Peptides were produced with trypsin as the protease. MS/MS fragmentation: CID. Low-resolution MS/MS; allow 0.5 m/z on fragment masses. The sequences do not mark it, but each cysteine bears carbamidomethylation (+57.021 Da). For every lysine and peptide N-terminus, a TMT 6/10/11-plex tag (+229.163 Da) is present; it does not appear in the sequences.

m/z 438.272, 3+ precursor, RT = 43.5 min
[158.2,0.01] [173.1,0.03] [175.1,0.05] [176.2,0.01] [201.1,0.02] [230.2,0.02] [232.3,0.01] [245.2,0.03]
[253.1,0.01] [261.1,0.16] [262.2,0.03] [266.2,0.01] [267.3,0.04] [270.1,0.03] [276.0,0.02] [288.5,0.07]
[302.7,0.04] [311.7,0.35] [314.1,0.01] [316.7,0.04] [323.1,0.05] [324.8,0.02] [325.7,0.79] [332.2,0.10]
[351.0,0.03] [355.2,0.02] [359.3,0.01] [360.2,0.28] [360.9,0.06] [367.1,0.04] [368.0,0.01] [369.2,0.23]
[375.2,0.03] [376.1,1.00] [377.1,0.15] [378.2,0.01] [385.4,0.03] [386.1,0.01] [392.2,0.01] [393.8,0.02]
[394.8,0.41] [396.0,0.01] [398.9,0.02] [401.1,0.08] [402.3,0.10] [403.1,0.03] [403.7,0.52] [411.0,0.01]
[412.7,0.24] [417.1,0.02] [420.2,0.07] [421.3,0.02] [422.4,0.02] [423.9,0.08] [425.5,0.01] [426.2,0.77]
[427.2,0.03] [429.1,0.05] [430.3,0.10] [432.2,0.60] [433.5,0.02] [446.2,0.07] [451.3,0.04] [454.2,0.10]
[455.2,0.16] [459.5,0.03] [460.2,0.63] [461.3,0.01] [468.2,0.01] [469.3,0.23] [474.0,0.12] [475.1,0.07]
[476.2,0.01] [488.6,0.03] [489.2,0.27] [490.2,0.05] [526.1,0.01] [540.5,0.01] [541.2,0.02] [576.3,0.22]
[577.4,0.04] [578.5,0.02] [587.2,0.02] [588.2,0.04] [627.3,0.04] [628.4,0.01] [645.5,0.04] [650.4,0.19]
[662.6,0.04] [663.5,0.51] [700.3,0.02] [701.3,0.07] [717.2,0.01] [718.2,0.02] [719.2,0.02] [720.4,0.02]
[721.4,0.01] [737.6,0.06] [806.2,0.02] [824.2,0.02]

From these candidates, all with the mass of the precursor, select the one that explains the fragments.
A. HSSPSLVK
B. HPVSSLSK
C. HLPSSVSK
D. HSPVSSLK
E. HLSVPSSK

D

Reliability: confident, 99%
Matched peaks: b4 2+ (325.7), y4 2+ (332.2), b5-H2O 2+ (360.2), b1 (367.1), b1 13C (368.0), b5 2+ (369.2), y1 (376.1), y1 13C (377.1), b6-H2O 2+ (403.7), b6 2+ (412.7), a2 (426.2), y6 2+ (430.3), precursor-H2O 3+ (432.2), b2 (454.2), b7-H2O 2+ (460.2), b7 2+ (469.3), y7 2+ (474.0), y2 (489.2), y2 13C (490.2), y3 (576.3), y3 13C (577.4), b4 (650.4), y4 (663.5)